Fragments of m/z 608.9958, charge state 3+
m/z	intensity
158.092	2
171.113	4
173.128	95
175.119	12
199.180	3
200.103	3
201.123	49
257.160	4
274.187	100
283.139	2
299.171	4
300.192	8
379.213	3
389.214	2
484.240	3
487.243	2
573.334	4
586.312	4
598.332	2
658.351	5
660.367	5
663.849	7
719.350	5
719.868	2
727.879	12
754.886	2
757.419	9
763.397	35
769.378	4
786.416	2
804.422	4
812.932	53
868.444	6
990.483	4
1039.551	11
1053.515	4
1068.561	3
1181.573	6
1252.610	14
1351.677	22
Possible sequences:
#1 TVVAQMRPANPSALDVR - secure
Modified residues: none
Calculated mass: 1823.9676 Da
Matched intensity: 85%
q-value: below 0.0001
Protein match: Efflux transporter, RND family, MFP subunit (SPO1497, Q5LTB7)
Organism: Ruegeria pomeroyi
Measured neutral mass: 1823.966 Da
Stretches of unproven order: T1-V2, P8-N10, A13-L14
Explained peaks:
158.092	2	y1-NH3
171.113	4	internal VA
173.128	95	a2
175.119	12	y1
199.180	3	none
200.103	3	internal AQ
201.123	49	b2
257.160	4	y2-NH3
274.187	100	y2
283.139	2	internal PAN
299.171	4	internal VAQ
300.192	8	b3
379.213	3	y7++
389.214	2	y3
484.240	3	internal PSALD
487.243	2	internal AQMR
573.334	4	y5
586.312	4	none
598.332	2	y11++
658.351	5	none
660.367	5	y6
663.849	7	y12++
719.350	5	none
719.868	2	none
727.879	12	y13++
754.886	2	y14-NH3++
757.419	9	y7
763.397	35	y14++
769.378	4	none
786.416	2	none
804.422	4	y15-NH3++
812.932	53	y15++
868.444	6	none
990.483	4	none
1039.551	11	y10
1053.515	4	none
1068.561	3	b10
1181.573	6	none
1252.610	14	none
1351.677	22	none

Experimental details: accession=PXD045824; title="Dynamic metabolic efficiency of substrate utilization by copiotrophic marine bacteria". Species in the dataset: Alteromonas macleodii and Ruegeria pomeroyi DSS-3. Sample conditions: strain: DSS-3; material: cells; medium: acetate. Proteolytic enzyme: trypsin. Instrument for these spectra: Orbitrap Fusion.